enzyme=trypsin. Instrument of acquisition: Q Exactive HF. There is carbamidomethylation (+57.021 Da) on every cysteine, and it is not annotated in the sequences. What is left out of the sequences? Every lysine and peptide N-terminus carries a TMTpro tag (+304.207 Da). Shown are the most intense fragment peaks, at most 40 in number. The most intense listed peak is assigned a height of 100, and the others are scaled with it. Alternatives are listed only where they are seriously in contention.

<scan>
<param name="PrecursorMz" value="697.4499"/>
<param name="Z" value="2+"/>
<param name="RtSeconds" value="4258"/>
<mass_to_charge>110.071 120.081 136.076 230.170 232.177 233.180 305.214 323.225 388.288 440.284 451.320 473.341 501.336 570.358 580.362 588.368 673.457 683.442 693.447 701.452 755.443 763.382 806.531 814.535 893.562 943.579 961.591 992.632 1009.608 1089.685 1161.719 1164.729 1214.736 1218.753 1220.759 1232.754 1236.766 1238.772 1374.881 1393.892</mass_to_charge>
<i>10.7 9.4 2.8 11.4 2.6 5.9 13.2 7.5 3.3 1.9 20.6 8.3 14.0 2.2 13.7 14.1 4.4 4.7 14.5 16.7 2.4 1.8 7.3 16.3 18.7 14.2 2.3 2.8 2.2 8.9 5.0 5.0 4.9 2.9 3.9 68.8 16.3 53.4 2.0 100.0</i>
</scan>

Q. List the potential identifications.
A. PVSLLEK
Reliability: secure

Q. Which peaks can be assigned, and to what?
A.
305.214  whole tag
451.320  y1+
473.341  a2+
501.336  b2+
570.358  b3-H2O+
580.362  y2+
588.368  b3+
673.457  a4+
683.442  b4-H2O+
693.447  y3+
701.452  b4+
806.531  y4+
814.535  b5+
893.562  y5+
943.579  b6+
992.632  y6+
1393.892  p+